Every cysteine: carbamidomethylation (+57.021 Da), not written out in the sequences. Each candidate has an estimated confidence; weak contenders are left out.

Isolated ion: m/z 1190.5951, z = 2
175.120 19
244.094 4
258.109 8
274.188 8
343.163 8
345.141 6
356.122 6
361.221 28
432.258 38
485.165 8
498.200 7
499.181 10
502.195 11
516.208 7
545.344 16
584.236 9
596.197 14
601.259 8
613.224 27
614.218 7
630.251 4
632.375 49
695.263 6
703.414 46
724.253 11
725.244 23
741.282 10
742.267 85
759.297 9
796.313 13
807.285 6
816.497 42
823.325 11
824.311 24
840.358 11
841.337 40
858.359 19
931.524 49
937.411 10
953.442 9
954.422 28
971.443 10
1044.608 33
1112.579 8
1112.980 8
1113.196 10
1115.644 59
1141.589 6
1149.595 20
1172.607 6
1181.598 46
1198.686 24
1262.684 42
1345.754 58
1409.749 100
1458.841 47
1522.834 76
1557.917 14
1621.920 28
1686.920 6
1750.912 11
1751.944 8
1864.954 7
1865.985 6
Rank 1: QESGNNEVIFM(ox)ALDLASLASVR
Estimated confidence: firm, 99%
Lower-ranked matches: nothing close
Mods: oxidation on M11
Formula: C101H166N28O36S
Backbone bonds with an ion: 19 of 21
From protein: Dehydrogenase/reductase SDR family member 13 (DHRS13, Q6UX07)
Neutral mass: 2379.176 Da
Annotation:
y13	1409.749
b7-NH3	742.267
y14	1522.834
y11	1115.644
y13-CH4SO	1345.754
y9	931.524
y6	632.375
y14-CH4SO	1458.841
y7	703.414
precursor-H2O^2+	1181.598
y8	816.497
y12	1262.684
b8-NH3	841.337
y4	432.258
y10	1044.608
b9-NH3	954.422
y3	361.221
y15	1621.920
b6-NH3	613.224
y12-CH4SO	1198.686
y1	175.120
b8	858.359
y5	545.344
b8-H2O	840.358
b5-NH3	499.181
b9	971.443
b7-H2O	741.282
b9-H2O	953.442
b7	759.297
b2	258.109
y2	274.188
internal-NEV	343.163
b5-H2O	498.200
b5	516.208
b3	345.141
internal-NE	244.094
b6	630.251

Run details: The sample was obtained from Homo sapiens. Enzymatic digestion was performed using trypsin. MS/MS fragmentation: HCD.